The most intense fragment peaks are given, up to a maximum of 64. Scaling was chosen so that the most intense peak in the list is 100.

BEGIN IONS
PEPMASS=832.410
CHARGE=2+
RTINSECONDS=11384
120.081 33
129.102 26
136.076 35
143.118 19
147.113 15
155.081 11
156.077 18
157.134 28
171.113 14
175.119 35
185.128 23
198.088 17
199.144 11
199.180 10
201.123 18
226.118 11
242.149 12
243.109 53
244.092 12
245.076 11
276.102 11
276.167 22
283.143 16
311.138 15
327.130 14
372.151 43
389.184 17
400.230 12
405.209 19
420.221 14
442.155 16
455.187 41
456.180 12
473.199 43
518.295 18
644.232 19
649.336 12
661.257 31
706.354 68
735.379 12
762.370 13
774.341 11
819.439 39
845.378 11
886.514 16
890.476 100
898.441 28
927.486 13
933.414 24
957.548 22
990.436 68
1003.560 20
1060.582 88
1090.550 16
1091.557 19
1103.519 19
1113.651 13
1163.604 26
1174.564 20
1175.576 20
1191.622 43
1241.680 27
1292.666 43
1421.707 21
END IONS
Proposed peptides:
- [Carbamidomethyl]-ANETMGIALGMIETR (confidence 0.75)
- other (confidence 0.25)
Observed mass: 1662.805 Da
Peak identities:
y8	890.476
y10	1060.582
y6	706.354
b2	243.109
y11	1191.622
b4	473.199
b3	372.151
y12	1292.666
b4-18	455.187
y7	819.439
y1	175.119
b6	661.257
int(IA-28)	157.134
int(IA)	185.128
y2	276.167
y13	1421.707
y9	1003.560
b6-17	644.232
y3	405.209
int(GI-28)	143.118
y4	518.295
int(GI)	171.113
y5	649.336
int(GIA)	242.149
int(NE)	244.092
b7	774.341
b8	845.378

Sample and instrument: Conditions of this sample: organism: Synechococcus; treatment: cyanophage infection. Protein digestion was performed with trypsin. Spectra were acquired by HCD fragmentation; the instrument was Q Exactive.